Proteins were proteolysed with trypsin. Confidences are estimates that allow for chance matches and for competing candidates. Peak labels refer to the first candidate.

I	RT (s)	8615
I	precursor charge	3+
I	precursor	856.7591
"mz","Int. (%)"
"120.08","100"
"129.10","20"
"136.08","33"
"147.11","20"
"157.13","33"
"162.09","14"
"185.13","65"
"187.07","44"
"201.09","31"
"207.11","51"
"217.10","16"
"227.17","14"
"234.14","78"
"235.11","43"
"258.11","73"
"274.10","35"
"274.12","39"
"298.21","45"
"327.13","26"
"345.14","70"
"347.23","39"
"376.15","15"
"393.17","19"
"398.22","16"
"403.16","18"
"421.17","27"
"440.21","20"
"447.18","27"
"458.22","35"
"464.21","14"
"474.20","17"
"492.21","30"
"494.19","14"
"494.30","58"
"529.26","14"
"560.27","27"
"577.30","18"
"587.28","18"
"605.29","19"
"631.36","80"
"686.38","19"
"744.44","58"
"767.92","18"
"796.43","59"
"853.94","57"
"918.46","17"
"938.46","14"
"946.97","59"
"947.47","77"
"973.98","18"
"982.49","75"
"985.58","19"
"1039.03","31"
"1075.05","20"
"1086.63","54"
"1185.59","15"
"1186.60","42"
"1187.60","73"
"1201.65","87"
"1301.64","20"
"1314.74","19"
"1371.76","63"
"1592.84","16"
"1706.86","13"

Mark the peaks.
* 147.11 = y1 +K
* 234.14 = y2 +S
* 347.23 = y3 +I
* 494.30 = y4 +F
* 631.36 = y5 +H
* 744.44 = y6 +L
* 985.58 = y8 +QI
* 1086.63 = y9 +T
* 1201.65 = y10 +D
* 1314.74 = y11 +I
* 1371.76 = y12 +G
* 686.38 = y12++
* 767.92 = y13++ +Y
* 796.43 = y14++ +G
* 1706.86 = y15 +N[Deamidated]
* 853.94 = y15++
* 918.46 = y16++ +E
* 946.97 = y17++ +G
* 982.49 = y18++ +A
* 1039.03 = y19++ +L
* 235.11 = b2 +FS
* 421.17 = b4 +GE
* 492.21 = b5 +A
* 605.29 = b6 +L
* 129.10 = y1-H2O
* 938.46 = y17-NH3++
* 973.98 = y18-NH3++
* 217.10 = b2-H2O
* 274.12 = b3-H2O
* 403.16 = b4-H2O
* 474.20 = b5-H2O
* 587.28 = b6-H2O
* 207.11 = a2
* 393.17 = a4
* 464.21 = a5
* 577.30 = a6
* 157.13 = int(AL-CO)
* 185.13 = int(AL)
* 187.07 = int(GE)
* 201.09 = int(EA)
* 227.17 = int(IL)
* 258.11 = int(GEA)
* 274.10 = int(SGE)
* 327.13 = int(DTQ-H2O)
* 345.14 = int(DTQ)
* 398.22 = int(LHF)
* 458.22 = int(IDTQ)
* 120.08 = imm(F)
* 136.08 = imm(Y)
* 947.47 = y17++ isotope

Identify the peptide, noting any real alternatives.
  FSGEALAGEN[Deamidated]GYGIDTQILHFISK (confidence 99%)

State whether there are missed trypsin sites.
Missed cleavages: none.

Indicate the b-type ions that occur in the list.
b2, b4, b5 and b6.